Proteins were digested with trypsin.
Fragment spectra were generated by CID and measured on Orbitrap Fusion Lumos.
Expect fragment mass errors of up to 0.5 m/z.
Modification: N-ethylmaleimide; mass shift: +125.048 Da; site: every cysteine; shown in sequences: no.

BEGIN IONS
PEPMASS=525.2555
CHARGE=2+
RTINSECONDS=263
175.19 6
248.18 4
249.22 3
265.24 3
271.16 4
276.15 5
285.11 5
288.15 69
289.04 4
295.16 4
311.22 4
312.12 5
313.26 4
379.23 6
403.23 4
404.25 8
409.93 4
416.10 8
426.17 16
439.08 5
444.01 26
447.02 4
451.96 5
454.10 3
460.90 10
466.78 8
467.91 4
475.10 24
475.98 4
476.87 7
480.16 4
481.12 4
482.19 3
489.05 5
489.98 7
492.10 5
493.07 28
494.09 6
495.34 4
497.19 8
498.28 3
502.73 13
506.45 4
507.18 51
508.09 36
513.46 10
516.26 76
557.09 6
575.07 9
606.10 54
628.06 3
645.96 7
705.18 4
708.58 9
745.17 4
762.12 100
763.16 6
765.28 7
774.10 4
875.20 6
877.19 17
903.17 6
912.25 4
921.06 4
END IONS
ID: ATDGVMAQTR (confidence 99%)
PTMs: none; Elemental formula: C41H72N14O16S; Calculated mass: 1048.4971 Da; Cleavages seen: 8 of 9; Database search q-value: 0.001; Measured neutral mass: 1048.496 Da; Peptide ends: one end was not made by the enzyme
Peaks accounted for:
276.15  y2
288.15  b3
404.25  y3
416.10  a5
426.17  b5-H2O
444.01  b5
475.10  y4
475.98  y4+i
516.26  parent-H2O(2+)
557.09  b6-H2O
575.07  b6
606.10  y5
628.06  b7-H2O
645.96  b7
705.18  y6
745.17  y7-NH3
762.12  y7
763.16  y7+i
774.10  b8
875.20  b9
877.19  y8